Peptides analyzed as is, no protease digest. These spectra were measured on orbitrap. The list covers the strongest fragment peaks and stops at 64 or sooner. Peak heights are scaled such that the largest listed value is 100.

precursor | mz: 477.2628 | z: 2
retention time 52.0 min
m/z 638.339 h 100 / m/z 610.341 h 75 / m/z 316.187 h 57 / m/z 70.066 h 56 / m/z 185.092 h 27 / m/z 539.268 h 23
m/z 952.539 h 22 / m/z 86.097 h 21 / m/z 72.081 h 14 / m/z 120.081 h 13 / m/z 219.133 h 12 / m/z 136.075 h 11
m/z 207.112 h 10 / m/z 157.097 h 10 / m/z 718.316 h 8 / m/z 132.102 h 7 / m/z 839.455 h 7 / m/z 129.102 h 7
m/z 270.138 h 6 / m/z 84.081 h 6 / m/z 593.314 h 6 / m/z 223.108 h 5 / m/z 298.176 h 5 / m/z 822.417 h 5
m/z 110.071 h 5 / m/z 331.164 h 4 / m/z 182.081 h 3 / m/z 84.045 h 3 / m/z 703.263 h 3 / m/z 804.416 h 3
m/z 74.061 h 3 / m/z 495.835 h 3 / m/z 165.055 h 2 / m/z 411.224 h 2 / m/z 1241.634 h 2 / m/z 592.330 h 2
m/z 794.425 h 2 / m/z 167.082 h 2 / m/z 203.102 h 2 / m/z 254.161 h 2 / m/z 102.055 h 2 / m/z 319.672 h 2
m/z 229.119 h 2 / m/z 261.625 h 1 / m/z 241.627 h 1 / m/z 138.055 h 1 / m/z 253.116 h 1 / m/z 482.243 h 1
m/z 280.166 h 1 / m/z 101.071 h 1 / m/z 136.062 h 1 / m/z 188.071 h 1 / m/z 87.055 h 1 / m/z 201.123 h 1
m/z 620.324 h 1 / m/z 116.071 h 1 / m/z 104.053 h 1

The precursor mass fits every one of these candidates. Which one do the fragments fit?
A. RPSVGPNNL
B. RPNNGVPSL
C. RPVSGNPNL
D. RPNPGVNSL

Candidate B, RPNNGVPSL.

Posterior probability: 99%
What each peak is: [(638.34, "b6+"), (610.34, "a6+"), (316.19, "y3+"), (70.07, "imm P"), (185.09, "internal-PS"), (539.27, "b5+"), (86.10, "imm L/I"), (72.08, "imm V"), (219.13, "y2+"), (157.10, "internal-GV"), (132.10, "y1+"), (129.10, "internal-GV-CO"), (270.14, "b5++"), (298.18, "y3-H2O+"), (822.42, "b8+"), (804.42, "b8-H2O+"), (794.43, "a8+"), (167.08, "internal-PS-H2O"), (254.16, "b2+"), (319.67, "b6++"), (261.63, "b5-NH3++"), (241.63, "b4++"), (482.24, "b4+"), (87.06, "imm N"), (201.12, "y2-H2O+"), (620.32, "b6-H2O+")]